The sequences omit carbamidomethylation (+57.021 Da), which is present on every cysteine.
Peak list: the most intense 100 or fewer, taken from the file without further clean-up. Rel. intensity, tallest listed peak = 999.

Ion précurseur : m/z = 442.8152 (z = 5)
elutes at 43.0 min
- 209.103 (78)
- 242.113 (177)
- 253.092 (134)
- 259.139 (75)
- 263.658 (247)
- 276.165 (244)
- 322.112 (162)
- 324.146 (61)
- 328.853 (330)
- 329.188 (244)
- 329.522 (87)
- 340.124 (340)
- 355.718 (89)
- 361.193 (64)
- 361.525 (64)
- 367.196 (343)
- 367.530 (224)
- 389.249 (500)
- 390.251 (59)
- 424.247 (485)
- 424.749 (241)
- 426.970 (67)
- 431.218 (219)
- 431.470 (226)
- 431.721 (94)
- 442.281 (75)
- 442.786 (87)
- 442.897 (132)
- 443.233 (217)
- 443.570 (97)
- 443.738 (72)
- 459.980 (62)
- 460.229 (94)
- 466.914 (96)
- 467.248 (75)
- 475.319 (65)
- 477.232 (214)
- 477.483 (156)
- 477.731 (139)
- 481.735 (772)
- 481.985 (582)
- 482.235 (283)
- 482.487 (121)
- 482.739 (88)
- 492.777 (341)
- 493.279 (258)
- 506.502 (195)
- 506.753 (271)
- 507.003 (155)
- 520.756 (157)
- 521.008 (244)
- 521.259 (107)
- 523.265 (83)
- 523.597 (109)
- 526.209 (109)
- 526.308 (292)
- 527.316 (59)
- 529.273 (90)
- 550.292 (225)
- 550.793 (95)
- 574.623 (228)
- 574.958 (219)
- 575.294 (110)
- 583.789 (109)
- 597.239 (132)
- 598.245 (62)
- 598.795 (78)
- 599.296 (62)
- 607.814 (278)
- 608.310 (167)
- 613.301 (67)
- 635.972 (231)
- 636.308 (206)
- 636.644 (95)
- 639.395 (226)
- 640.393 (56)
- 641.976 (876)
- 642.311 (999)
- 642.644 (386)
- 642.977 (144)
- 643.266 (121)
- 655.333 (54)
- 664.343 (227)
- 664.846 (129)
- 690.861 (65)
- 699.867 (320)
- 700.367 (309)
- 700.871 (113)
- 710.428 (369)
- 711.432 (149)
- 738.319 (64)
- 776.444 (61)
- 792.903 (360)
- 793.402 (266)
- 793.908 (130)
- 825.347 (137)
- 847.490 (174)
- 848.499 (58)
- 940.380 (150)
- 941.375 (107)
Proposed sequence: [+43.0058]-SGVSDHWALDDHHALHLTR, 0.99
Molecular formula: C95H140N32O30 | Error: -0.8 ppm | Intensity explained: 60% | Bonds covered: 13 of 18 | Protein: Methylcrotonoyl-CoA carboxylase beta chain, mitochondrial (MCCC2, Q9HCC0) | Location: 270-288 | Precursor neutral mass: 2209.040 Da
Fragment assignments: 209.103 internal-HA | 253.092 internal-DH | 259.139 a3 | 263.658 y4(2+) | 276.165 y2 | 322.112 internal-SDH-18 | 324.146 internal-HW | 328.853 y8(3+) | 329.188 y8(3+) 13C | 329.522 y8(3+) 13C2 | 340.124 internal-SDH | 355.718 y6(2+) | 367.196 y9(3+) | 367.530 y9(3+) 13C | 389.249 y3 | 390.251 y3 13C | 424.247 y7(2+) | 424.749 y7(2+) 13C | 466.914 y12(3+) | 467.248 y12(3+) 13C | 492.777 y8(2+) | 493.279 y8(2+) 13C | 526.308 y4 | 527.316 y4 13C | 550.292 y9(2+) | 550.793 y9(2+) 13C | 574.623 y14(3+) | 574.958 y14(3+) 13C | 575.294 y14(3+) 13C2 | 598.795 y10-18(2+) | 599.296 y10-18(2+) 13C | 639.395 y5 | 640.393 y5 13C | 641.976 y16(3+) | 642.311 y16(3+) 13C | 642.644 y16(3+) 13C2 | 642.977 y16(3+) 13C3 | 664.343 y11(2+) | 664.846 y11(2+) 13C | 690.861 y12-18(2+) | 699.867 y12(2+) | 700.367 y12(2+) 13C | 700.871 y12(2+) 13C2 | 710.428 y6 | 711.432 y6 13C | 792.903 y13(2+) | 793.402 y13(2+) 13C | 793.908 y13(2+) 13C2 | 847.490 y7 | 848.499 y7 13C

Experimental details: Organism of origin: Homo sapiens. Sample conditions: strain: BT-474; material: cultured breast cancer cells; extract: full proteome, hydrophilic strong anion exchange fractionation; fraction: 20. Cleaved with trypsin. The experiment used HCD for fragmentation.